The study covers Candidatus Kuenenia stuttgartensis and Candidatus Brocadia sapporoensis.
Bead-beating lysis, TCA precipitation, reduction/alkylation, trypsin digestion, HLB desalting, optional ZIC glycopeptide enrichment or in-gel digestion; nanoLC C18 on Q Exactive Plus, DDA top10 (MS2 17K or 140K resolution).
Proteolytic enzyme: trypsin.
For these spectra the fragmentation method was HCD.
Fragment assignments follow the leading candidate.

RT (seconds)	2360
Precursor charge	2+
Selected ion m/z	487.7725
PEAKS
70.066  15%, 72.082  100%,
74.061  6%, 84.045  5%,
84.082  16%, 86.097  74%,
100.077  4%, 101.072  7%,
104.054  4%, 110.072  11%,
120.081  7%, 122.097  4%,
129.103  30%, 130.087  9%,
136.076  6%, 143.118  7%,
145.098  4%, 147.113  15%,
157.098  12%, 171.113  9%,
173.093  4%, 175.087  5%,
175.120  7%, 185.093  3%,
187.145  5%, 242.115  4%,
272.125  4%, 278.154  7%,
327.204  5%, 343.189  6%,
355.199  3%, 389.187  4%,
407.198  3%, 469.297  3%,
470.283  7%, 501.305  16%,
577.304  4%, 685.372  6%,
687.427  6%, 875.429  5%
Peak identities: y1 at 147.113, y2 at 278.154, y3 at 407.198, y5 at 577.304, b2 at 171.113, y1-H2O at 129.103, y1-NH3 at 130.087, y3-H2O at 389.187, a2 at 143.118, int GV at 157.098, imm V at 72.082, imm E-H2O at 84.045, imm K-NH3 at 84.082, imm L/I at 86.097, imm Q at 101.072, imm M at 104.054
Putative peptide: LGVQAVEMK (confident)
Modified residues: none | Chemical formula: C42H75N11O13S | Calculated mass: 973.5267 Da | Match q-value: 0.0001